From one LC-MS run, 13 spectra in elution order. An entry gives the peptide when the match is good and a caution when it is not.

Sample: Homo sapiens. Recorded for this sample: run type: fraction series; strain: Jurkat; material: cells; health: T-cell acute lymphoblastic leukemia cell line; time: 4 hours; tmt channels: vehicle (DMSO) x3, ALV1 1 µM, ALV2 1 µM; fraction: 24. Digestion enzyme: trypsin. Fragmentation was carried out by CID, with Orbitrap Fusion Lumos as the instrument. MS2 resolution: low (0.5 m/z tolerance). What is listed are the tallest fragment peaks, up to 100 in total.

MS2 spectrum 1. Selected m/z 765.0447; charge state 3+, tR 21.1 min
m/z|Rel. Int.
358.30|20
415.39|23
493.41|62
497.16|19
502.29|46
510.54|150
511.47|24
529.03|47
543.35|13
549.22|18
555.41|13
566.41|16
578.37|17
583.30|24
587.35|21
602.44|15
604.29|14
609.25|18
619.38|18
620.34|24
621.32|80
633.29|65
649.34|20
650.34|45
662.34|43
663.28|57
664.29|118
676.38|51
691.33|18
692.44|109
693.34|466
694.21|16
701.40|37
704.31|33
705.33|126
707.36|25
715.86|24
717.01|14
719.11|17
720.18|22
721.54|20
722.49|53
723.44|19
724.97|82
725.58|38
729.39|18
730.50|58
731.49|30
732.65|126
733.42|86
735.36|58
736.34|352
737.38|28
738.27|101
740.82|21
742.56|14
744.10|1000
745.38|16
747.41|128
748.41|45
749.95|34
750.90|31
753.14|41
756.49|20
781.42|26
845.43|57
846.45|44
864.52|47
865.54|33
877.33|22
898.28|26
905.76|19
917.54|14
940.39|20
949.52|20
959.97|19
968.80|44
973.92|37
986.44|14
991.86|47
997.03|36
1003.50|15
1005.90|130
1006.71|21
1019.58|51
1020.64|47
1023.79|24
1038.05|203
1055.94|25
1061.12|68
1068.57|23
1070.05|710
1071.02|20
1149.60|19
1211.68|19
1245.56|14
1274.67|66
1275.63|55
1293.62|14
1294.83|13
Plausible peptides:
1. (+229.16)-QGPAM(+15.99)DGTAAEPRPGAGSLQH (confidence 0.70)
Peak identities:
1019.58,y10
510.54,y10++
724.97,y15++
415.39,b2
583.30,b4
730.50,b5
845.43,b6
1274.67,b11
1005.90,b19++
731.49,b5 isotope
1275.63,b11 isotope

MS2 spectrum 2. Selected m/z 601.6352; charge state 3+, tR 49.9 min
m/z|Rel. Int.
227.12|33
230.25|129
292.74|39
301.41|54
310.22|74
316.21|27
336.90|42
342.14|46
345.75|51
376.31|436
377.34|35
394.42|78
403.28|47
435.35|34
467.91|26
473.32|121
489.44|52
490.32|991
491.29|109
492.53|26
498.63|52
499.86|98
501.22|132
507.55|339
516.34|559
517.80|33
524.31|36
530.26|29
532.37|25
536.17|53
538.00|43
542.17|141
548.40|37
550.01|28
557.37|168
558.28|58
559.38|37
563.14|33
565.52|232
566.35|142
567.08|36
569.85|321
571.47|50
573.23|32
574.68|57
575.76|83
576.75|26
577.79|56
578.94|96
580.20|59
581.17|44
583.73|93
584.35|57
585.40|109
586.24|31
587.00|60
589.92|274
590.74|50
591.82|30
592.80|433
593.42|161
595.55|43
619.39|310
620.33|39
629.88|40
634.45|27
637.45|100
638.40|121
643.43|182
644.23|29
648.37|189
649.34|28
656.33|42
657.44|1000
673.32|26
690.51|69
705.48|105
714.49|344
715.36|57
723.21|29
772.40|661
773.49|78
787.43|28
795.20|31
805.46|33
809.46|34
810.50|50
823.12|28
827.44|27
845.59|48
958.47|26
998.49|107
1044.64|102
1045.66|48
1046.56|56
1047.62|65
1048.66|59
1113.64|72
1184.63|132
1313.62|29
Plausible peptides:
1. LTWHAYPEDAENK(+229.16) (confidence 0.99)
PTMs: a TMT 6/10/11-plex tag on K13
Calculated mass: 1801.8838 Da
Intensity explained: 56%
Order not shown by the fragments: T2-Y6
Peak identities:
376.31,y1
490.32,y2
619.39,y3
690.51,y4
805.46,y5
467.91,y6++
516.34,y7++
845.59,y12++
772.40,b6
435.35,b7++
998.49,b8
499.86,b8++
1113.64,b9
557.37,b9++
1184.63,b10
592.80,b10++
1313.62,b11
657.44,b11++
714.49,b12++
473.32,y2-NH3
787.43,y5-H2O
583.73,b10-H2O++
648.37,b11-H2O++
705.48,b12-H2O++
377.34,y1 isotope
491.29,y2 isotope
620.33,y3 isotope
773.49,b6 isotope

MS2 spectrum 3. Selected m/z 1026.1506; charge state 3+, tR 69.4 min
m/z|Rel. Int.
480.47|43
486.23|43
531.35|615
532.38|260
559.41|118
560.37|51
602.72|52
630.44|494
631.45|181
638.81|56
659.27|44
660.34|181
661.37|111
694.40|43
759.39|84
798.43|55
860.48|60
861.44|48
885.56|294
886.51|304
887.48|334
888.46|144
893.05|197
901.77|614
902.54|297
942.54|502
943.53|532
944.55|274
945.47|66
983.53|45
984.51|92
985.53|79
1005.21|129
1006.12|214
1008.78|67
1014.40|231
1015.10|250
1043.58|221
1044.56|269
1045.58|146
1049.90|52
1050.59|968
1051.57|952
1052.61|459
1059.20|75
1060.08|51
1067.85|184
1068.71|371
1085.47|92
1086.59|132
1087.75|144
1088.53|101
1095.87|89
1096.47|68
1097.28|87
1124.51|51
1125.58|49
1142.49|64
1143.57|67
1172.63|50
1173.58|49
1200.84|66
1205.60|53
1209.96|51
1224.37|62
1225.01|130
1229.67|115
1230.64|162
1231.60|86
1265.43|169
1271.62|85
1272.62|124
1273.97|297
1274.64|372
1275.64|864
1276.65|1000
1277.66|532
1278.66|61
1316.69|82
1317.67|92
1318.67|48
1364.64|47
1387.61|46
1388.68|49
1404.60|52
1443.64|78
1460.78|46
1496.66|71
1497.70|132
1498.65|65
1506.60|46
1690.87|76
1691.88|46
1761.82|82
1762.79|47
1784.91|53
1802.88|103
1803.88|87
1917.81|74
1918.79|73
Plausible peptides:
1. (+229.16)-VTEAPC(+57.02)YPGAPSTEASGQ(+0.98)TGPQEPTSAR (confidence 0.80)
2. (+229.16)-VTEAPC(+57.02)YPGAPSTEASGQTGPQ(+0.98)EPTSAR (confidence 0.15)
Peak identities for the first candidate:
531.35,y5
660.34,y6
885.56,y8
942.54,y9
1043.58,y10
1172.63,y11
1229.67,y12
1316.69,y13
1387.61,y14
694.40,y14++
901.77,y18++
1014.40,y21++
1095.87,y22++
1224.37,y24++
559.41,b3
630.44,b4
887.48,b6
1050.59,b7
1275.64,b10
1096.47,b20++
1273.97,b23++
1005.21,y21-H2O++
1086.59,y22-H2O++
1059.20,b19-H2O++
1087.75,b20-H2O++
532.38,y5 isotope
560.37,b3 isotope
631.45,b4 isotope
888.46,b6 isotope
1388.68,y14 isotope

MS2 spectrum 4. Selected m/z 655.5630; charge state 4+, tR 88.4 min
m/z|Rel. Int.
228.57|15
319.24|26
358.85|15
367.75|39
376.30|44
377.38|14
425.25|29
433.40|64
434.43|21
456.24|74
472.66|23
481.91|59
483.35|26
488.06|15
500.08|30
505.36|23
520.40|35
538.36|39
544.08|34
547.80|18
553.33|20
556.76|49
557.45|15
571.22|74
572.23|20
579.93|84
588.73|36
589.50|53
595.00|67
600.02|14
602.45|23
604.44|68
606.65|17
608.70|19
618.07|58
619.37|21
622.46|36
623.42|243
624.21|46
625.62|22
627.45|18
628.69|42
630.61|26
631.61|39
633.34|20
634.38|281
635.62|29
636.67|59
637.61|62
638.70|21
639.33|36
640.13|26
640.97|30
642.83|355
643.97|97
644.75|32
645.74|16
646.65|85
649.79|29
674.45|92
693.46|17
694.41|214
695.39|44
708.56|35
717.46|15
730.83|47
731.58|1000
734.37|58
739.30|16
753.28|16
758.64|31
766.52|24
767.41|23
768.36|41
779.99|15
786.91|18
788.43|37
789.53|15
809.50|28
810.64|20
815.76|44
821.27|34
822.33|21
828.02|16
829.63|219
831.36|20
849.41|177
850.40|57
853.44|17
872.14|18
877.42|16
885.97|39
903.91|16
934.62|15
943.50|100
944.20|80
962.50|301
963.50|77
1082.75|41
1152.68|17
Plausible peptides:
1. (+229.16)-DSFDDRGPS(+27.99)LNPVLDYDHGSR (confidence 0.85)
PTMs: a TMT 6/10/11-plex tag on the N-terminus and formylation on S9
Calculated mass: 2618.2200 Da
Intensity explained: 48%
Order not shown by the fragments: D1-D4, R6-L10, P12-V13, Y16-D17, G19-R21
Peak identities:
319.24,y3
456.24,y4
734.37,y6
849.41,y7
962.50,y8
579.93,y10++
642.83,y17+++
694.41,b4
809.50,b5
674.45,b10++
731.58,b11++
829.63,b13++
885.97,b14++
943.50,b15++
831.36,y7-H2O
695.39,b4 isotope
850.40,y7 isotope

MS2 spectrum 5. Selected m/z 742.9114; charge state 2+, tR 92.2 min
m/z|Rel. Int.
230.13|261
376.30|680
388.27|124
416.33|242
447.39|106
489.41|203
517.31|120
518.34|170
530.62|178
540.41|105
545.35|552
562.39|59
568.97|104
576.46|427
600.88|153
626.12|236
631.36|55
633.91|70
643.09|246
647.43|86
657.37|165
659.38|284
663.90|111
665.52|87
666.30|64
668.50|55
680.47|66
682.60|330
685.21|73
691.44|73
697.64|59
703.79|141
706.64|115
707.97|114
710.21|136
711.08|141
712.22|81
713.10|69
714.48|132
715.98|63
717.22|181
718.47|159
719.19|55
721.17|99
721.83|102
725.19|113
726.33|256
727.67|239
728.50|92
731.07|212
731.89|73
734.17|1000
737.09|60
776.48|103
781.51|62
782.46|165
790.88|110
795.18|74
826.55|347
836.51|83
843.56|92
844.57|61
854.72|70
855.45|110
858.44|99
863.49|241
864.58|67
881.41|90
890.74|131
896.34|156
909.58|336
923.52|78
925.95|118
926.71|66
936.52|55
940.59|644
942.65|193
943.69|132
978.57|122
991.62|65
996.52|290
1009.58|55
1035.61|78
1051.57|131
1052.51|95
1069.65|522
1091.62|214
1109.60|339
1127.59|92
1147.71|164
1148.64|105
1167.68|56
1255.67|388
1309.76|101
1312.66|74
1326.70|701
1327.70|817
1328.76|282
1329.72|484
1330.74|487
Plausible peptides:
1. (+229.16)-WQ(+0.98)NSYSIK(+229.16) (confidence 0.99)
PTMs: a TMT 6/10/11-plex tag on the N-terminus, deamidation on Q2 and a TMT 6/10/11-plex tag on K8
Calculated mass: 1483.8077 Da
Intensity explained: 37%
Order not shown by the fragments: S4-Y5
Peak identities:
376.30,y1
489.41,y2
576.46,y3
826.55,y5
940.59,y6
1069.65,y7
416.33,b1
545.35,b2
659.38,b3
909.58,b5
996.52,b6
1109.60,b7
923.52,y6-NH3
1051.57,y7-H2O
978.57,b6-H2O
1091.62,b7-H2O
388.27,a1
517.31,a2
631.36,a3
734.17,parent-H2O++
1052.51,y7-H2O isotope

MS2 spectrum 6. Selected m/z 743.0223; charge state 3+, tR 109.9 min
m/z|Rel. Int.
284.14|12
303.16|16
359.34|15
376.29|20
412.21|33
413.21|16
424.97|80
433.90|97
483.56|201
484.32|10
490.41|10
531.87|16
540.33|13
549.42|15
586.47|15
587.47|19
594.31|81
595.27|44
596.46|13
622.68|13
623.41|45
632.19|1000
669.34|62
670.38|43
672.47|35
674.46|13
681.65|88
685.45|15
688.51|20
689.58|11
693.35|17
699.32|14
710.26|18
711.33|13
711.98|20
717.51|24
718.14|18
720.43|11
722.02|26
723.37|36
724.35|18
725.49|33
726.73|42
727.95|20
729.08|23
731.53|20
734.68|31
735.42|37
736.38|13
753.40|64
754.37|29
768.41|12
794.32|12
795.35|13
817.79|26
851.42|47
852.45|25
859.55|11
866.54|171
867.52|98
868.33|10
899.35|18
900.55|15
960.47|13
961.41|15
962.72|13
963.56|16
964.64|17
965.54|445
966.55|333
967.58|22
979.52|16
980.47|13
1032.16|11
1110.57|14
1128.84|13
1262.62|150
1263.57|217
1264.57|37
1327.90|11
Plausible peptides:
1. (+229.16)-YDGSTIVPGEQGAEYQHF (confidence 0.99)
PTMs: a TMT 6/10/11-plex tag on the N-terminus
Calculated mass: 2226.0432 Da
Intensity explained: 69%
Order not shown by the fragments: Y1-T5, P8-Q11, Y15-F18
Peak identities:
594.31,y4
723.37,y5
851.42,y7
1262.62,y11
632.19,y11++
681.65,y12++
753.40,b5
866.54,b6
433.90,b6++
965.54,b7
483.56,b7++
717.51,b12++
672.47,y12-H2O++
729.08,y13-H2O++
735.42,b5-H2O
725.49,a5
724.35,y5 isotope
736.38,b5-H2O isotope
754.37,b5 isotope
852.45,y7 isotope
867.52,b6 isotope
966.55,b7 isotope

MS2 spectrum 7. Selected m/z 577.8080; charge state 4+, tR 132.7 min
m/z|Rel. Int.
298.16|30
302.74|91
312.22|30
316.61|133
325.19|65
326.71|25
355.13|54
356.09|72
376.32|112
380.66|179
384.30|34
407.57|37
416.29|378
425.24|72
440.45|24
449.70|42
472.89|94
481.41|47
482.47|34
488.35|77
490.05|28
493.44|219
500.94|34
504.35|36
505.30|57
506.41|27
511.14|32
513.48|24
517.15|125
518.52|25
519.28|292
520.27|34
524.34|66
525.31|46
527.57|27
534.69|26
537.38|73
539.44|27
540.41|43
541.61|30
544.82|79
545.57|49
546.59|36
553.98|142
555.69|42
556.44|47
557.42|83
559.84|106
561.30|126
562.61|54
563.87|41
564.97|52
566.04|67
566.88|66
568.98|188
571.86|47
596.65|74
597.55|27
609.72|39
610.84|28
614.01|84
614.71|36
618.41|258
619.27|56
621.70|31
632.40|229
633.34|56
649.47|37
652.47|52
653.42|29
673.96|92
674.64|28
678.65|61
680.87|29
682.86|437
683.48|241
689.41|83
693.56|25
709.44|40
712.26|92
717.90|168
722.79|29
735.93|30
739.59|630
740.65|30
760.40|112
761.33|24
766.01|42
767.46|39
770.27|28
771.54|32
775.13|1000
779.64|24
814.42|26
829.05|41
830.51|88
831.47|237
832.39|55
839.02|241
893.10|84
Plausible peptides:
1. (+229.16)-EC(+57.02)LQALEFLHAN(+0.98)QVIHR (confidence 0.90)
2. (+229.16)-EC(+57.02)LQALEFLHANQ(+0.98)VIHR (confidence 0.05)
PTMs: a TMT 6/10/11-plex tag on the N-terminus, carbamidomethylation on C2 and deamidation on N12
Calculated mass: 2307.1997 Da
Intensity explained: 53%
Order not shown by the fragments: E1-C2, F8-A11
Peak identities for the first candidate:
312.22,y2
425.24,y3
524.34,y4
652.47,y5
767.46,y6
618.41,y10++
682.86,y11++
739.59,y12++
493.44,y12+++
775.13,y13++
517.15,y13+++
839.02,y14++
559.84,y14+++
519.28,b2
632.40,b3
760.40,b4
831.47,b5
416.29,b5++
893.10,b13++
712.26,b16+++
520.27,b2 isotope
633.34,b3 isotope
653.42,y5 isotope
761.33,b4 isotope
832.39,b5 isotope

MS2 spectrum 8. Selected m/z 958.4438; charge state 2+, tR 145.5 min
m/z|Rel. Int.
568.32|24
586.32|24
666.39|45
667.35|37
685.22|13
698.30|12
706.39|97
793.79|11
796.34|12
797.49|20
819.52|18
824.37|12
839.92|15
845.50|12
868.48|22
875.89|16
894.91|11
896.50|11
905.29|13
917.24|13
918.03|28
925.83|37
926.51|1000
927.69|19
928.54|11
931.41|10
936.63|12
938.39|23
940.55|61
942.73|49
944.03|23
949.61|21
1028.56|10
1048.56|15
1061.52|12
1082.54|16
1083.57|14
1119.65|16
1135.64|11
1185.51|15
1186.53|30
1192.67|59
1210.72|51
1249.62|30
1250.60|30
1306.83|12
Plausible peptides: none found

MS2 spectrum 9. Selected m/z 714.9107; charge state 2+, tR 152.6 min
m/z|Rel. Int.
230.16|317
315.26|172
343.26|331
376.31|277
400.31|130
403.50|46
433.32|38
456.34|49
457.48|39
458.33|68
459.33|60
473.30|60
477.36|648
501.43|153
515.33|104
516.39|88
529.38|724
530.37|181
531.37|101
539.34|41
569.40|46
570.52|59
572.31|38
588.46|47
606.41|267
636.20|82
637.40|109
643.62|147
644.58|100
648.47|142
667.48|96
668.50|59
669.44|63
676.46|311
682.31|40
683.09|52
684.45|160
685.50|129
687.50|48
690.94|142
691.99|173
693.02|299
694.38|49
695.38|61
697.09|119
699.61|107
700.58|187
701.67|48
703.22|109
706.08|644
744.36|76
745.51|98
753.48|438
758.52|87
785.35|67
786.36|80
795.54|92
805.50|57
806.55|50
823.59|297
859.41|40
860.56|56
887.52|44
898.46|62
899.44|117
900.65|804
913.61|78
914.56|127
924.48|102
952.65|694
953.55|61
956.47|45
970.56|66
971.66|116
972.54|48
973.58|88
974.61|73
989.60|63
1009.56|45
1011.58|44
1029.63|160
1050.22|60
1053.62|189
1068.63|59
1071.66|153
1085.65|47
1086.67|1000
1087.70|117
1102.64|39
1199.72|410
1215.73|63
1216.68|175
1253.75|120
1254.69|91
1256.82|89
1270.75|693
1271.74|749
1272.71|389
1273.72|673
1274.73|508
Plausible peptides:
1. (+229.16)-LGEFFQ(+0.98)TK(+229.16) (confidence 0.99)
PTMs: a TMT 6/10/11-plex tag on the N-terminus, deamidation on Q6 and a TMT 6/10/11-plex tag on K8
Calculated mass: 1427.8066 Da
Intensity explained: 47%
Order not shown by the fragments: none
Peak identities:
376.31,y1
477.36,y2
606.41,y3
753.48,y4
900.65,y5
1029.63,y6
515.33,y6++
1086.67,y7
343.26,b1
400.31,b2
529.38,b3
676.46,b4
823.59,b5
952.65,b6
1053.62,b7
588.46,y3-H2O
1011.58,y6-H2O
1068.63,y7-H2O
805.50,b5-H2O
315.26,a1
501.43,a3
648.47,a4
795.54,a5
706.08,parent-H2O++
530.37,b3 isotope
953.55,b6 isotope
1087.70,y7 isotope

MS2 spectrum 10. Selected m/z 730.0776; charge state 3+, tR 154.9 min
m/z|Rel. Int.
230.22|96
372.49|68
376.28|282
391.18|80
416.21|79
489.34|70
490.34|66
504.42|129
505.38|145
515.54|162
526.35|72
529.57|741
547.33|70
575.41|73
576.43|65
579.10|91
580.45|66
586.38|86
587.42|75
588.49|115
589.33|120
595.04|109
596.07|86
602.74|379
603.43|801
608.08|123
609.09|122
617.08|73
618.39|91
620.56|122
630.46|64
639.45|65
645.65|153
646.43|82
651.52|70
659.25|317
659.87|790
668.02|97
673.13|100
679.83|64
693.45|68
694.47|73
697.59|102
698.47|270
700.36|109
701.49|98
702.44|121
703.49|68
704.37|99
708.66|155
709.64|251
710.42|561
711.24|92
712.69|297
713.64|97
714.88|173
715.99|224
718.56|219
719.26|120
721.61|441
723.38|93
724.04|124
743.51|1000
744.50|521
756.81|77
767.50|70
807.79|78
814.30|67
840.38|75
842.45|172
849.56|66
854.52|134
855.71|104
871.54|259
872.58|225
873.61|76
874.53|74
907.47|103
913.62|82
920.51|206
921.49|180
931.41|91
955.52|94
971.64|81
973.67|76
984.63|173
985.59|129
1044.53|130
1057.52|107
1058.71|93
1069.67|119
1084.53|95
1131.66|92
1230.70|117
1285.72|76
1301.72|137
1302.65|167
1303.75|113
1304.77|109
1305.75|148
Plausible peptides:
1. (+229.16)-Q(+0.98)TELFAHFIQPAAQK(+229.16) (confidence 0.85)
PTMs: a TMT 6/10/11-plex tag on the N-terminus, deamidation on Q1 and a TMT 6/10/11-plex tag on K15
Calculated mass: 2187.2094 Da
Intensity explained: 32%
Order not shown by the fragments: Q1-E3
Peak identities:
376.28,y1
504.42,y2
575.41,y3
646.43,y4
743.51,y5
372.49,y5++
871.54,y6
984.63,y7
1131.66,y8
589.33,b3
702.44,b4
849.56,b5
920.51,b6
1057.52,b7
529.57,b7++
602.74,b8++
659.25,b9++
723.38,b10++
854.52,y6-NH3
703.49,b4 isotope
744.50,y5 isotope
985.59,y7 isotope

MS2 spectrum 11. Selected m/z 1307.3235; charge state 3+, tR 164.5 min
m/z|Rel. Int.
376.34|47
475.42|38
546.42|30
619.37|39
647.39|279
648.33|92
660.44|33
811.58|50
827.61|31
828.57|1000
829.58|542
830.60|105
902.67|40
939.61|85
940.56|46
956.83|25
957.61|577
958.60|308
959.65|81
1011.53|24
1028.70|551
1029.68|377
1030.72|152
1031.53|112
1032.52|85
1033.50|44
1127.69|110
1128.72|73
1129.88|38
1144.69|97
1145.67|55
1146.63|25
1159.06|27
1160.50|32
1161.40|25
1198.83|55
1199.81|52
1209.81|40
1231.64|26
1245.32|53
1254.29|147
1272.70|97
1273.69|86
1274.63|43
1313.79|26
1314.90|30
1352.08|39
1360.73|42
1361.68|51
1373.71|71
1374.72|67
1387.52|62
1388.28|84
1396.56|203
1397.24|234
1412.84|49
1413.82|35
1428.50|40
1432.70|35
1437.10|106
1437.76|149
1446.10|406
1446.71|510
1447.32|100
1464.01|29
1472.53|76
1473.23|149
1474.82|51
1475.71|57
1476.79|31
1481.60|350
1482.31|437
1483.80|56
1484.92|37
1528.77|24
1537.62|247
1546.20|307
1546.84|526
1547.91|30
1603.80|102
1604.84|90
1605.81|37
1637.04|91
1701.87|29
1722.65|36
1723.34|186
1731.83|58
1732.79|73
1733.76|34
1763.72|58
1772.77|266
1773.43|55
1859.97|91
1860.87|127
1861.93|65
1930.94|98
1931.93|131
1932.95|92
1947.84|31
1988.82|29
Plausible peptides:
1. (+229.16)-GGSSEPGTELQTTEQQ(+0.98)AGASASMAVDAVAEPANAVK(+229.16) as its M+1 isotope (confidence 0.45)
2. (+229.16)-GGSSEPGTELQTTEQ(+0.98)QAGASASMAVDAVAEPANAVK(+229.16) as its M+1 isotope (confidence 0.35)
3. (+229.16)-GGSSEPGTELQ(+0.98)TTEQQAGASASMAVDAVAEPANAVK(+229.16) as its M+1 isotope (confidence 0.10)
Peak identities for the first candidate:
376.34,y1
475.42,y2
546.42,y3
660.44,y4
828.57,y6
957.61,y7
1028.70,y8
1127.69,y9
1198.83,y10
1313.79,y11
1412.84,y12
1483.80,y13
1859.97,y17
1930.94,y18
1388.28,y26++
1637.04,y31++
647.39,b5
1144.69,b10
1272.70,b11
1373.71,b12
1474.82,b13
1603.80,b14
1731.83,b15
1860.87,b16
1931.93,b17
1988.82,b18
1254.29,b24++
1396.56,b27++
1446.10,b28++
1481.60,b29++
1546.20,b30++
1772.77,b35++
811.58,y6-NH3
939.61,y7-H2O
619.37,a5
648.33,b5 isotope
829.58,y6 isotope
958.60,y7 isotope
1029.68,y8 isotope
1128.72,y9 isotope
1145.67,b10 isotope
1199.81,y10 isotope
1374.72,b12 isotope
1413.82,y12 isotope
1475.71,b13 isotope
1484.92,y13 isotope
1604.84,b14 isotope
1732.79,b15 isotope
1861.93,b16 isotope
1932.95,b17 isotope

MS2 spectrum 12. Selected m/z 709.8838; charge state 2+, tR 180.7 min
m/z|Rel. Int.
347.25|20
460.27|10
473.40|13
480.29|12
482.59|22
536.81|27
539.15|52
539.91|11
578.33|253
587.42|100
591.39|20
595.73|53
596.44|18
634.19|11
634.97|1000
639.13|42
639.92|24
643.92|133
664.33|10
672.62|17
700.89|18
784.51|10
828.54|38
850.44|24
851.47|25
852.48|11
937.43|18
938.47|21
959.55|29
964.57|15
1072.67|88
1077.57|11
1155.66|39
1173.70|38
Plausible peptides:
1. (+229.16)-VC(+57.02)EPIMLTIN (confidence 0.90)
PTMs: a TMT 6/10/11-plex tag on the N-terminus and carbamidomethylation on C2
Calculated mass: 1417.7512 Da
Intensity explained: 12%
Order not shown by the fragments: V1-I5, I9-N10
Peak identities:
347.25,y3
591.39,y5
828.54,b5
959.55,b6
1072.67,b7
1173.70,b8
1155.66,b8-H2O

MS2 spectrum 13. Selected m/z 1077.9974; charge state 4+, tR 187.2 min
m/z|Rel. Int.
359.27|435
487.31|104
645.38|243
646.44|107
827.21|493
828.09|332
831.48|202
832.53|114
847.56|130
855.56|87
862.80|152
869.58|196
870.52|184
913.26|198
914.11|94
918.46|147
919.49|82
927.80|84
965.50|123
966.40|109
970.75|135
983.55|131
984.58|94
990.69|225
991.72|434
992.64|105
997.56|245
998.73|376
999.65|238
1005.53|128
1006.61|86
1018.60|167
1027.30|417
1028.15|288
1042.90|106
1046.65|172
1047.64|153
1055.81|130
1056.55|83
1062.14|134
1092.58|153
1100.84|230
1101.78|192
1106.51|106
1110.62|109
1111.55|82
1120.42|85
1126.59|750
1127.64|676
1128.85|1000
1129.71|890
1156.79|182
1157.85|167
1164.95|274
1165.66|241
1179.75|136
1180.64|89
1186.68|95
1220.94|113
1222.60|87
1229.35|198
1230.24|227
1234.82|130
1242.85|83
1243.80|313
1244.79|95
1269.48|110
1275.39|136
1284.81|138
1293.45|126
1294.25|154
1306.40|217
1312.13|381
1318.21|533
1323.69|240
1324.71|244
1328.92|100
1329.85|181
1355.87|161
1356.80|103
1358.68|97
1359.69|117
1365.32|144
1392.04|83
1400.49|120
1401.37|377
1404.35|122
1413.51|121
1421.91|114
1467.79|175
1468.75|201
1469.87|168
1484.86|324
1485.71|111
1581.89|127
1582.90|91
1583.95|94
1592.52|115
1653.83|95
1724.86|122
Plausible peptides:
1. (+229.16)-M(+15.99)YTDIQEPMLNAAQEQFGGNPFASVGSSSSSGEGTQPSR as its M+1 isotope (confidence 0.35)
2. (+229.16)-M(+15.99)YTDIQEPMLN(+0.98)AAQEQFGGNPFASVGSSSSSGEGTQPSR (confidence 0.25)
3. (+229.16)-M(+15.99)YTDIQ(+0.98)EPMLNAAQEQFGGNPFASVGSSSSSGEGTQPSR (confidence 0.10)
4. (+229.16)-M(+15.99)YTDIQEPMLNAAQEQFGGN(+0.98)PFASVGSSSSSGEGTQPSR (confidence 0.10)
Peak identities for the first candidate:
359.27,y3
487.31,y4
645.38,y6
831.48,y8
918.46,y9
1005.53,y10
1092.58,y11
1323.69,y14
913.26,y19++
998.73,y21++
1027.30,y22++
1100.84,y23++
1229.35,y25++
1293.45,y26++
1328.92,y27++
869.58,b5
997.56,b6
1126.59,b7
1467.79,b10
1581.89,b11
1242.85,b20++
1400.49,b23++
646.44,y6 isotope
832.53,y8 isotope
919.49,y9 isotope
1006.61,y10 isotope
1127.64,b7 isotope
1324.71,y14 isotope
1582.90,b11 isotope